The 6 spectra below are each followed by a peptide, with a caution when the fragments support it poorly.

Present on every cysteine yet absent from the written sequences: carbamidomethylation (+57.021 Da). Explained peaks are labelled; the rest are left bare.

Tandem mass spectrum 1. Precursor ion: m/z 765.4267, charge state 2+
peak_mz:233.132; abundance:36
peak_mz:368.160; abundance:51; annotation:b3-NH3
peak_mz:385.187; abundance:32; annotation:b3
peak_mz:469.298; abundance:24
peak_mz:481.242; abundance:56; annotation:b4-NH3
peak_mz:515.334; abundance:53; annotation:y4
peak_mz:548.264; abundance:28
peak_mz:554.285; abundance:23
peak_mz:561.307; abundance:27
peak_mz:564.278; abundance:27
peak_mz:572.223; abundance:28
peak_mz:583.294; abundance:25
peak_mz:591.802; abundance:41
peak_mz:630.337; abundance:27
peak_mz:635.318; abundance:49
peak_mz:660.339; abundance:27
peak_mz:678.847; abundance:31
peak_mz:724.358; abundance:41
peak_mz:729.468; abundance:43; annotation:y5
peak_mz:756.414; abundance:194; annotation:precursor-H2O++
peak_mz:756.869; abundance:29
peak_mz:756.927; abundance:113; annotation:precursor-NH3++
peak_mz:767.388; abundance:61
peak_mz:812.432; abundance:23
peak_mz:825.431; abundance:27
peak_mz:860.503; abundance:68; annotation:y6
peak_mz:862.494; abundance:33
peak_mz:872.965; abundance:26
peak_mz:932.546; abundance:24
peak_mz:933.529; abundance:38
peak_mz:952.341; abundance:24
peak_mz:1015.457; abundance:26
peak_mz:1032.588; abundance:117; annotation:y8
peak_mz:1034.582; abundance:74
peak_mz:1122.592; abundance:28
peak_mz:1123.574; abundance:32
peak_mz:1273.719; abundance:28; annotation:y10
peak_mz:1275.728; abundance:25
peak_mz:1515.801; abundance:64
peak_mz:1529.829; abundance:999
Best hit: QQQLTAMK(hib)VIQR - 45% / QQQLTAMK(hib)VLQR - 45%

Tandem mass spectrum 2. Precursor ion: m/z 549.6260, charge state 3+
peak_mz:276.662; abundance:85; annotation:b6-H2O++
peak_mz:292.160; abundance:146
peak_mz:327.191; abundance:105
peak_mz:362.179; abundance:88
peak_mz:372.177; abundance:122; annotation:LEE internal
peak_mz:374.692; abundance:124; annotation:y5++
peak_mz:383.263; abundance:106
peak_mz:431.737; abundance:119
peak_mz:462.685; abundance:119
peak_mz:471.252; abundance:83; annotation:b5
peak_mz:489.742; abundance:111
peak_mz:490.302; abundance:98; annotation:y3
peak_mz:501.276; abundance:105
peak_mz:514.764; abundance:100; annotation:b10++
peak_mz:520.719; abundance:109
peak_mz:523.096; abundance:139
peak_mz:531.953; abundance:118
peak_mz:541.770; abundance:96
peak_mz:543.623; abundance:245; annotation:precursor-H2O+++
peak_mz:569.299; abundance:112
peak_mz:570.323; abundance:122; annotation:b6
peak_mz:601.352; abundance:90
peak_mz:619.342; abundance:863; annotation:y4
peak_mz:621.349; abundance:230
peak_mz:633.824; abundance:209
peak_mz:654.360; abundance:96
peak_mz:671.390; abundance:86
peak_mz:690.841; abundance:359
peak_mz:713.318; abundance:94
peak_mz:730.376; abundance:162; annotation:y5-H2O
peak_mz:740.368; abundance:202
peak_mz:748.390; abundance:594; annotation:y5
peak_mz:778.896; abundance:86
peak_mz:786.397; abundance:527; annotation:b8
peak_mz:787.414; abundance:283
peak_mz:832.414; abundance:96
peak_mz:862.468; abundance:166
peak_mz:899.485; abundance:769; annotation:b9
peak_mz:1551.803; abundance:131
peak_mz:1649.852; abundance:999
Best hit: KGPSTVTDLEETK(hib)R - 40% / something unlisted - 60%

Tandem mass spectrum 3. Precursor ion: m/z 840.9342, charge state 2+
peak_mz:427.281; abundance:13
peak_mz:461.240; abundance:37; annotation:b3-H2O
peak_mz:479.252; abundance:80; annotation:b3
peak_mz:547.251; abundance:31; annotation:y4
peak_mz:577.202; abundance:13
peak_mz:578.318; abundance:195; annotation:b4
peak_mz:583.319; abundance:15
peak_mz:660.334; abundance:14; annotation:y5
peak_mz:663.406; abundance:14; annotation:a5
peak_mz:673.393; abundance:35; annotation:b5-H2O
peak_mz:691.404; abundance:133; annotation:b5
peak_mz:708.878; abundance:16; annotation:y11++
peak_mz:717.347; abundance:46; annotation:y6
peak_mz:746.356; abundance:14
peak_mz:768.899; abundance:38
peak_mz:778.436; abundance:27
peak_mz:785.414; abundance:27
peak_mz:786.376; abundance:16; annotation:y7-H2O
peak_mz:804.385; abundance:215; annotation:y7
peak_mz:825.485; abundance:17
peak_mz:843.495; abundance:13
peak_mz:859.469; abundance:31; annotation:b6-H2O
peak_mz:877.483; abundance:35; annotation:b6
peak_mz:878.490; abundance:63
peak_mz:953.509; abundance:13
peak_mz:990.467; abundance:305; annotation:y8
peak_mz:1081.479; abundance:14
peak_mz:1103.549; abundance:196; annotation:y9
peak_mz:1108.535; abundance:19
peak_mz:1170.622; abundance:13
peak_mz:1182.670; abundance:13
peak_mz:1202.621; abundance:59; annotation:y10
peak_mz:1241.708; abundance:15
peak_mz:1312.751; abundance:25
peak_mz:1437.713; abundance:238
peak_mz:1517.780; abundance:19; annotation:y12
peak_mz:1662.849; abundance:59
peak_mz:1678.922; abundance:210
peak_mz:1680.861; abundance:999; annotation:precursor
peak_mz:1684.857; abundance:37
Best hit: YTK(hib)VLWSGLEDQR - 90%

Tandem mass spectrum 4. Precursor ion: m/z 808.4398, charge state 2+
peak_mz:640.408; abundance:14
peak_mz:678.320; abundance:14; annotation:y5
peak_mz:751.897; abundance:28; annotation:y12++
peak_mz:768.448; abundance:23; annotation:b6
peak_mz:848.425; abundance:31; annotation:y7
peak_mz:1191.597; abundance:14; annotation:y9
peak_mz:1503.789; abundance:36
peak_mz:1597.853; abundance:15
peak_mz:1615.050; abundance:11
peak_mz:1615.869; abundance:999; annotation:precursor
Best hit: IPTLK(hib)EAVTECLR - 35% / something unlisted - 65%

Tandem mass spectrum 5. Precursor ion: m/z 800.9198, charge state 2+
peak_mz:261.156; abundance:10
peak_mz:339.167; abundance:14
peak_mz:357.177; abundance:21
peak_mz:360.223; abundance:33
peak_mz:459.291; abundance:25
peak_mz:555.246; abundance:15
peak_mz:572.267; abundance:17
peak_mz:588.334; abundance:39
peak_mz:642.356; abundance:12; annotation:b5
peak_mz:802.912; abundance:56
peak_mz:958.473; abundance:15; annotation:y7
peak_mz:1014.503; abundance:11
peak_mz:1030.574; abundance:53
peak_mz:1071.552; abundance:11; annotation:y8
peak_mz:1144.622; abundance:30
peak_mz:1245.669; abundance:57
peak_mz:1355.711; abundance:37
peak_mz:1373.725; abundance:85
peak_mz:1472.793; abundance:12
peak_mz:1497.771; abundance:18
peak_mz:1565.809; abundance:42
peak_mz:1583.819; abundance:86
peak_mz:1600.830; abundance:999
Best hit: KVDWLTEK(hib)MHAR with an M+1 precursor - 35% / something unlisted - 65%

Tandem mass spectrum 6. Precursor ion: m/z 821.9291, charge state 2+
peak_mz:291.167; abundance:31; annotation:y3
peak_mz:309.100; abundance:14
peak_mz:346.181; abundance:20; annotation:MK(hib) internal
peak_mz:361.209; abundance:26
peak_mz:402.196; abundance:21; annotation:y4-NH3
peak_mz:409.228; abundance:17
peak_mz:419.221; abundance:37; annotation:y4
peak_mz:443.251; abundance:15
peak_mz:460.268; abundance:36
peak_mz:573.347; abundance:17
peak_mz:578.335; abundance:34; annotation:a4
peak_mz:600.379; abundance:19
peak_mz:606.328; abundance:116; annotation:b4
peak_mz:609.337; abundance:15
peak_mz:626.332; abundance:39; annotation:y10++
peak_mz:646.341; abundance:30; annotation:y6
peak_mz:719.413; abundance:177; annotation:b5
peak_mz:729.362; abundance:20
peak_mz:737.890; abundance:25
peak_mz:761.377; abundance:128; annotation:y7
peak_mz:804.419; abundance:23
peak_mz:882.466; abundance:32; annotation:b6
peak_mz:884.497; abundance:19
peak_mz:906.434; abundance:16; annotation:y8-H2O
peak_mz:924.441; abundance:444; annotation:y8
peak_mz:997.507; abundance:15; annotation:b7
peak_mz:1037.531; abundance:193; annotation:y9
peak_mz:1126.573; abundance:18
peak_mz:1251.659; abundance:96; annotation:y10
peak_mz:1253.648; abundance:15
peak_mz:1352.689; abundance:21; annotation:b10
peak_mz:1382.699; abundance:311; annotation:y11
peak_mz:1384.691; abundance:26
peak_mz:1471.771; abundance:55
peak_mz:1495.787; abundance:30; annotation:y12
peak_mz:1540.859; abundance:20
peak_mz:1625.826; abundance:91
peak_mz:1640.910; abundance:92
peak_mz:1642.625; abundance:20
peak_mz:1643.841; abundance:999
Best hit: FLMK(hib)IYDQVQSGK - 90%

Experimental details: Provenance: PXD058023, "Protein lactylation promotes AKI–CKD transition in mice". The sample comes from Mus musculus. The enzyme used for digestion was trypsin. Analysis was carried out on timsTOF Pro. Fragments with a clear isotope pattern were recalculated as singly charged ions.